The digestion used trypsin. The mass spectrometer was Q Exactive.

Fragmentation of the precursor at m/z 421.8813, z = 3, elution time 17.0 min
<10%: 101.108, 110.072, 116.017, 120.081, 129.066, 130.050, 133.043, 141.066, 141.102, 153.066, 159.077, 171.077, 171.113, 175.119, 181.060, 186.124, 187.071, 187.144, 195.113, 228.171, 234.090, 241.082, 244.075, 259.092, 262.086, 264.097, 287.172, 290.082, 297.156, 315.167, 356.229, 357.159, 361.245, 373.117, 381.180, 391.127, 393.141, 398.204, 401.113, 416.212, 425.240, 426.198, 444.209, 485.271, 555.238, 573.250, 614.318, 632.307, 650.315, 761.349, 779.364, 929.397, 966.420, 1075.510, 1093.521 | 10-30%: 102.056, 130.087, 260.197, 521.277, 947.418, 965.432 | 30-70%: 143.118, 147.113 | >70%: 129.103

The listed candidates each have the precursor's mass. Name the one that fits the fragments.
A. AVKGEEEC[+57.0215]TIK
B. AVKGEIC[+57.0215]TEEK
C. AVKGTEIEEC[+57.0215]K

(A)
b and y ions with a match: 12 for A, 7 for B and 5 for C.

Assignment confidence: 0.99
Assignments: 101.108 = immonium K | 102.056 = immonium E | 129.103 = y1-H2O | 130.087 = y1-NH3 | 133.043 = immonium C(cam) | 141.102 = b3-H2O++ | 143.118 = a2 | 147.113 = y1 | 159.077 = internal GE-CO | 171.113 = b2 | 186.124 = internal KG | 187.071 = internal GE | 228.171 = internal VK | 234.090 = internal C[+57.0215]T-CO | 241.082 = internal EE-H2O | 244.075 = internal C[+57.0215]T-H2O | 259.092 = internal EE | 260.197 = y2 | 262.086 = internal C[+57.0215]T | 290.082 = internal EC[+57.0215] | 297.156 = internal KGE-H2O | 315.167 = internal KGE | 356.229 = b4 | 361.245 = y3 | 373.117 = internal EC[+57.0215]T-H2O | 381.180 = y6-H2O++ | 391.127 = internal EC[+57.0215]T | 398.204 = y10+++ | 444.209 = internal KGEE | 485.271 = b5 | 521.277 = y4 | 614.318 = b6 | 632.307 = y5-H2O | 650.315 = y5 | 761.349 = y6-H2O | 779.364 = y6 | 947.418 = y8-H2O | 965.432 = y8 | 1075.510 = y9-H2O | 1093.521 = y9